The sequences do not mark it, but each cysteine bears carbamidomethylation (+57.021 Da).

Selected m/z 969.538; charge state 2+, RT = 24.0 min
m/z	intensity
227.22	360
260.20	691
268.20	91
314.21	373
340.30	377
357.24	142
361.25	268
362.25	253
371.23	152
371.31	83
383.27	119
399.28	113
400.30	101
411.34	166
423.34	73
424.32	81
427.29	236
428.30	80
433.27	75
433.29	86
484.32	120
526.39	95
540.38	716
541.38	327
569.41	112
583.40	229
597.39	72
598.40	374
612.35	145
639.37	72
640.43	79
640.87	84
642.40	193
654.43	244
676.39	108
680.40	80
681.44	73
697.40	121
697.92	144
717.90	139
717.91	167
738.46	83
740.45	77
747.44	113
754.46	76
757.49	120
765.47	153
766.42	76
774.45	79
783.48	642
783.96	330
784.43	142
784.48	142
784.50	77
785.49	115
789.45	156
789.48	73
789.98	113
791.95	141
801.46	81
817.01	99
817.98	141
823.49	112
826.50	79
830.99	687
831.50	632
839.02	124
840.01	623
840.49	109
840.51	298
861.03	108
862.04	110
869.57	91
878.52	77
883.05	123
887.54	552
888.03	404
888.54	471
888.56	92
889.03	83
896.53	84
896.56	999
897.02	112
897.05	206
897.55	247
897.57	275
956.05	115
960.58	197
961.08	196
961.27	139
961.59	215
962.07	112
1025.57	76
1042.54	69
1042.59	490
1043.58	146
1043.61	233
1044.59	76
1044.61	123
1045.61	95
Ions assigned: 260.20 = y(2); 361.25 = y(3); 789.45 = y(7); 1042.59 = y(9); 227.22 = b(2); 340.30 = b(3); 411.34 = b(4); 540.38 = b(5); 597.39 = b(6); 783.48 = b(7); 896.56 = b(8); 840.01 = b(15)++; 1025.57 = y(9)-NH3; 765.47 = b(7)-H2O; 878.52 = b(8)-H2O; 569.41 = a(6); 960.58 = prec-H2O++; 541.38 = b(5) M+1; 1043.58 = y(9) M+1
Rank 1: ILIAEGWIPRDELATLQ
Certainty: 99%
Not ruled out: none
PTMs: none
Chemical formula: C89H144N22O26
Theoretical neutral mass: 1937.0622 Da
Bond coverage: 10 of 16
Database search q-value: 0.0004
From protein: V-type proton ATPase subunit a, vacuolar isoform (VPH1, P32563)
Protein positions: 334-350
Species: Saccharomyces cerevisiae
Observed mass: 1937.061 Da
Peptide ends: one end was not made by the enzyme
Residues whose order the peaks leave open: P9-R10, D11-A14, L16-Q17

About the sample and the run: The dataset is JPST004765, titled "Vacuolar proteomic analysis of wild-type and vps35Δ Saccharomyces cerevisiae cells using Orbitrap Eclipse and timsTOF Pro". The sample under study is from Saccharomyces cerevisiae. Proteolysis: trypsin. Fragment masses are of low resolution, good to about 0.5 m/z.